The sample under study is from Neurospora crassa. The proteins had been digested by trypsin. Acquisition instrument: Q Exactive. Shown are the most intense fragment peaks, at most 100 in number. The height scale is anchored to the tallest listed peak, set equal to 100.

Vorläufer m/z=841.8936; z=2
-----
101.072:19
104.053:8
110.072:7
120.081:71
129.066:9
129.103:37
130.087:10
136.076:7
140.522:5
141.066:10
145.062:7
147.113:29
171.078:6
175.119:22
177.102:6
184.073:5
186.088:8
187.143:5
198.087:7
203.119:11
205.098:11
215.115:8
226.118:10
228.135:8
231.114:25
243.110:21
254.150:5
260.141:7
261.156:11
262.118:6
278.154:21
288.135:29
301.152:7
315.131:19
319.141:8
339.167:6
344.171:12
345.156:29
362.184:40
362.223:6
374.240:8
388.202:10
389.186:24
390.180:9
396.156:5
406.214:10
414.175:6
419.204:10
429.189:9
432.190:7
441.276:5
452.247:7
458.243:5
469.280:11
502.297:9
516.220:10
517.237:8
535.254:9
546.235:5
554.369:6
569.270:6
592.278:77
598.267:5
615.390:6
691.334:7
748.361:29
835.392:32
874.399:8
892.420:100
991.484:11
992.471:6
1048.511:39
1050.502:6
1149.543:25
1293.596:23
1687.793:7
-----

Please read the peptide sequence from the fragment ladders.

The precursor is at m/z 841.8936, its charge is 2+, and its neutral mass is 1681.773 Da.

Starting from water plus a proton (19.018), the y series reads from the C-terminus:
y1 147.113: +128.095 = K
y2 278.154: +131.041 = M
y3 406.214: +128.060 = Q
y4 535.254: +129.040 = E
y5 592.278: +57.024 = G
y6 691.334: +99.056 = V
y7 748.361: +57.027 = G
y8 835.392: +87.031 = S
y9 892.420: +57.028 = G
y10 991.484: +99.064 = V
y11 1048.511: +57.027 = G
y12 1149.543: +101.032 = T
y14 1293.596: +144.053 = a gap that could be G + S
From: last y ion; to: whole peptide (MH+); difference: 389.18 = residues not identified by this step

b series | from N-terminus | start H+ (1.007):
b(n) 129.066: +128.059 = a gap that could be Q, or A + G
b(n) 186.088: +57.022 = G
b(n) 243.110: +57.022 = G
b(n) 390.180: +147.070 = F

What the steps support is [gap 128.059]GGF[gap 144.053]TGVGSGVGEQMK; they leave the rest open.

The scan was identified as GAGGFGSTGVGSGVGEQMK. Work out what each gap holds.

Gap 128.059 -> GA (128.059)
Gap 144.053 -> GS (144.053)
Peptide mass: 1681.773 Da (calculated).

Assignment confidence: 99%
Annotated peaks:
m/z 101.072: a2
m/z 104.053: M immonium
m/z 120.081: F immonium
m/z 129.066: b2
m/z 129.103: y1-H2O
m/z 130.087: y1-NH3
m/z 145.062: int. GS
m/z 147.113: y1
m/z 177.102: int. GF-CO
m/z 186.088: b3
m/z 205.098: int. GF
m/z 215.115: a4
m/z 243.110: b4
m/z 260.141: y2-H2O
m/z 262.118: int. GGF
m/z 278.154: y2
m/z 301.152: int. GVGS
m/z 315.131: int. GEQ
m/z 319.141: int. GGFG
m/z 362.184: a5
m/z 388.202: y3-H2O
m/z 389.186: y3-NH3
m/z 390.180: b5
m/z 406.214: y3
m/z 429.189: b6-H2O
m/z 516.220: b7-H2O
m/z 517.237: y4-H2O
m/z 535.254: y4
m/z 592.278: y5
m/z 691.334: y6
m/z 748.361: y7
m/z 835.392: y8
m/z 874.399: y9-H2O
m/z 892.420: y9
m/z 991.484: y10
m/z 1048.511: y11
m/z 1149.543: y12
m/z 1293.596: y14